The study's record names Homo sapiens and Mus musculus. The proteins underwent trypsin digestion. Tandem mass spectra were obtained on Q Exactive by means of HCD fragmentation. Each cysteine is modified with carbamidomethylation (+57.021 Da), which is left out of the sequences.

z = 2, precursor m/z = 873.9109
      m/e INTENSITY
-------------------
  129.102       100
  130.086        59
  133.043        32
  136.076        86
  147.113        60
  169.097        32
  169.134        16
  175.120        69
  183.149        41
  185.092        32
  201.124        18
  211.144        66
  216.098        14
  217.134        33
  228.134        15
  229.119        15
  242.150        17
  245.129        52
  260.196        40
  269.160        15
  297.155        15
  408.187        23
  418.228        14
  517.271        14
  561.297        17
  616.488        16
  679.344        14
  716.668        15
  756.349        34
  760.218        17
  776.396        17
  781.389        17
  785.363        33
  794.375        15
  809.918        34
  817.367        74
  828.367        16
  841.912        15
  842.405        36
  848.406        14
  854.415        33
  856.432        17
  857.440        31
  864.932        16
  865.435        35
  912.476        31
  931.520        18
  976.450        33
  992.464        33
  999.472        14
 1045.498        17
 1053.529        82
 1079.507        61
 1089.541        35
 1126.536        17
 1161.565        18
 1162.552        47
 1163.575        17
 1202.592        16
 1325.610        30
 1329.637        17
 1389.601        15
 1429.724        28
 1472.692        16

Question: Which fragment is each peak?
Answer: {"147.113": "y1 +K", "260.196": "y2 +L", "776.396": "y6", "992.464": "y8 +TD", "1079.507": "y9 +S", "1389.601": "y11 +YM(ox)", "817.367": "y13++ +PF", "211.144": "b2 +IP", "129.102": "y1-H2O", "130.086": "y1-NH3", "1325.610": "y11-CH4SO", "785.363": "y13-CH4SO++", "183.149": "a2", "841.912": "prec-CH4SO++", "133.043": "C(cam) immonium", "136.076": "Y immonium"}

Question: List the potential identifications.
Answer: IPFYM(ox)STDCENLLK
Certainty: 99%

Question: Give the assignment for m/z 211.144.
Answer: The peak at m/z 211.144 is assigned to b2, which represents the first 2 residues (IP), charge 1+.

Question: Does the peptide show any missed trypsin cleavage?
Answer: It has none.

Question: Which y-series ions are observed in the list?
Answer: y1, y2, y6, y8, y9, y11 and y13.